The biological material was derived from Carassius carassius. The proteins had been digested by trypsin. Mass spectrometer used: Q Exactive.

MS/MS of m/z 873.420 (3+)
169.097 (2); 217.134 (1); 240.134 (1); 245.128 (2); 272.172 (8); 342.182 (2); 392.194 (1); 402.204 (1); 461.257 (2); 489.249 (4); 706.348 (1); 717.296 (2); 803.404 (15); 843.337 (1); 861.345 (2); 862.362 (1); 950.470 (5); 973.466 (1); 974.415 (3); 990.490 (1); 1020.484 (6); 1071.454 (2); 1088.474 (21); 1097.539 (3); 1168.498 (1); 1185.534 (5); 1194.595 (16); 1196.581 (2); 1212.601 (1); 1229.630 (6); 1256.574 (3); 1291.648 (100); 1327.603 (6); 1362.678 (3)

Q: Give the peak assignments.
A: 272.172 -> y2 +PR; 706.348 -> y6; 803.404 -> y7 +P; 402.204 -> y7²⁺; 950.470 -> y8 +F; 1097.539 -> y9 +F; 1194.595 -> y10 +P; 1291.648 -> y11 +P; 1362.678 -> y12 +A; 717.296 -> b6; 861.345 -> b8 +SG; 1088.474 -> b10 +LN; 1185.534 -> b11 +P; 1256.574 -> b12 +A; 1327.603 -> b13 +A; 843.337 -> b8-H2O; 990.490 -> b10-H3PO4; 1071.454 -> b10-NH3; 1168.498 -> b11-NH3; 1229.630 -> b13-H3PO4; 169.097 -> int. PA; 217.134 -> int. PF-CO; 240.134 -> int. PAA; 245.128 -> int. PF; 342.182 -> int. PPF; 392.194 -> int. PFF; 489.249 -> int. PPFF

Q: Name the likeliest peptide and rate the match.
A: LPS[Phospho]PQNSGLNPAAPPFFPSFAEPR
Estimated probability: 98%
Competing matches: none

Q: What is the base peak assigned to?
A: It is y11 at m/z 1291.648: the last 11 residues (PPFFPSFAEPR), charge 1+.

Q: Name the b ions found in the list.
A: b6, b8, b10, b11, b12 and b13.

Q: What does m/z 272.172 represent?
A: The identity of the m/z 272.172 peak is y2: the last 2 residues (PR), charge 1+.